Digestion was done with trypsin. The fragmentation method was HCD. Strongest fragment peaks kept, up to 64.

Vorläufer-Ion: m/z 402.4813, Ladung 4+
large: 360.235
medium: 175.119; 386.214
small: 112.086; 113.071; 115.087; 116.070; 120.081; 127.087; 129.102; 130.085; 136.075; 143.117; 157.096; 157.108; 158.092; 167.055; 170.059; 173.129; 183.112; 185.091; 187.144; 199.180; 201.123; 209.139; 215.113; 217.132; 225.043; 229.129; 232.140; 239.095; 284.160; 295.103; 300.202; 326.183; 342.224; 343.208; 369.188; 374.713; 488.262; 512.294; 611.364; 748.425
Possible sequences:
#1 VTTLLSPFHVVTHR (confidence 0.90)
PTMs: none; Formula: C74H119N21O19; Mass error: -1.9 ppm; Matched intensity: 23%; Bond coverage: 5 of 13; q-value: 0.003; Neutral mass: 1605.896 Da; Residues whose order the peaks leave open: V1-T2, T3-F8, V11-H13
Labelled peaks: 175.119 y(1), 158.092 y(1)-NH3, 120.081 immonium F, 512.294 y(4), 611.364 y(5), 173.129 a(2), 374.713 y(6)++, 748.425 y(6), 488.262 y(8)-NH3++, 284.160 b(3)-H2O, 201.123 b(2), 112.086 immonium R-NH3, 183.112 b(2)-H2O, 157.108 y(1)-H2O